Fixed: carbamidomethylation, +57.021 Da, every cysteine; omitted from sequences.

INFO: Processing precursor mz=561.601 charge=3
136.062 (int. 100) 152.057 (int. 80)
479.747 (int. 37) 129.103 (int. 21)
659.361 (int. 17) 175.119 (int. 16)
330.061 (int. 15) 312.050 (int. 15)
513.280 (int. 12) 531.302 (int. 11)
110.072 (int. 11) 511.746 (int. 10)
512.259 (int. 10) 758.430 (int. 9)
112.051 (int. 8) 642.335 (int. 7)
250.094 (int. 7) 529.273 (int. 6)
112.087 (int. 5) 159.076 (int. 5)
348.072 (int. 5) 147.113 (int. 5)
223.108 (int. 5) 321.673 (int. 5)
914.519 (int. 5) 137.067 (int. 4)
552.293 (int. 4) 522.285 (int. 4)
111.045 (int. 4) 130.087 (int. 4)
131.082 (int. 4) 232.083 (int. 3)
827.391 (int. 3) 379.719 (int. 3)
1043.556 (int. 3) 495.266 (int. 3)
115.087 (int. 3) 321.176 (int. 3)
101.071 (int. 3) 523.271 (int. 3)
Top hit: TGS(ph)DAKEGVVQNNKR
Confidence in the match: 90%
Not ruled out: T(ph)GSDAKEGVVQNNKR - 5%
Modified residues: phosphorylation on S3 | Formula: C64H112N23O28P | Monoisotopic mass: 1681.7785 Da | Explained intensity: 23% | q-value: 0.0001 | Protein: RRM domain-containing protein (NCU00707, Q7SET9) | Organism: Neurospora crassa
Marked peaks (top candidate): 659.361 = y(5), 175.119 = y(1), 513.280 = y(9)-H2O++, 531.302 = y(4), 758.430 = y(6), 642.335 = y(5)-NH3, 112.087 = immonium R-NH3, 159.076 = b(2), 321.673 = y(5)-NH3++, 914.519 = y(8), 522.285 = y(9)++, 131.082 = a(2), 827.391 = b(9)-H3PO4, 379.719 = y(6)++, 1043.556 = y(9), 101.071 = immonium Q

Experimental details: The specimen is from Neurospora crassa. Conditions of this sample: strain: FGSC 2489; genotype: wild type; medium: Vogel's salts, pre-grown on 2% sucrose; treatment: D-xylose; dose: 2 mM; time: 2 minute; extract: IMAC phosphopeptide enrichment. The digesting enzyme was trypsin. Spectra from Q Exactive.